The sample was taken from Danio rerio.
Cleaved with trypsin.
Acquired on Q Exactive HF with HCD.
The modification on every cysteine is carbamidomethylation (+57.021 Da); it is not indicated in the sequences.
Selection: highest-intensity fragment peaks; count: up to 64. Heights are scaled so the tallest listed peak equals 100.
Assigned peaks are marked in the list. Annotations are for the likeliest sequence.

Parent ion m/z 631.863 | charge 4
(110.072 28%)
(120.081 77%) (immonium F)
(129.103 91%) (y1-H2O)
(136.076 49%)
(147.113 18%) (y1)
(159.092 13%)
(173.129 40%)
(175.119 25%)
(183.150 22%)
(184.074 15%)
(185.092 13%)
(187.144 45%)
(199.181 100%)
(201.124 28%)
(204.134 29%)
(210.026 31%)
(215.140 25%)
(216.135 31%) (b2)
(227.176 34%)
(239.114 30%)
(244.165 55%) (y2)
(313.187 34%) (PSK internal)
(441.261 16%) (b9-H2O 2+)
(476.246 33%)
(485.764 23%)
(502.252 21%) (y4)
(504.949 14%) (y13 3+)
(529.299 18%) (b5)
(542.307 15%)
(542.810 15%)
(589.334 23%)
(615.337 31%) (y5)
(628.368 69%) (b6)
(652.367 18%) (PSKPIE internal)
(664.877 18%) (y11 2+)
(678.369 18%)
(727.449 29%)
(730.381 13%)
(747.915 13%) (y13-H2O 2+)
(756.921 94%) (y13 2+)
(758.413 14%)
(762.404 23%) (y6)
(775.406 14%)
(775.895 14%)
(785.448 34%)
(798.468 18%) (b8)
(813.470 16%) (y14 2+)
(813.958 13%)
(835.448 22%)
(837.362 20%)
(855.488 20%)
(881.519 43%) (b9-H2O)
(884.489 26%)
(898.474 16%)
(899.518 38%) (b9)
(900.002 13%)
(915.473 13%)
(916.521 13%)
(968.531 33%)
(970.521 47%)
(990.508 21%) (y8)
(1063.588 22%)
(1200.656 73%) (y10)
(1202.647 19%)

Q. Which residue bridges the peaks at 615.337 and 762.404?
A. Gap: 147.067 | Match: phenylalanine (F) | Residue mass: 147.068

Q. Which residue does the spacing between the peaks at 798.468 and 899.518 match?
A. Peak-to-peak difference 101.050; matches threonine (T), residue mass 101.048.

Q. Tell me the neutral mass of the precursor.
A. 2523.423 Da, from (m/z − 1.00728) × 4.

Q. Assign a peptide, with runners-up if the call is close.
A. SKAEIVVATLPSKPIEVFIEEPK - confident, 99%

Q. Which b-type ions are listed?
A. b2, b5, b6, b8 and b9.

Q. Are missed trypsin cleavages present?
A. 1, after K2.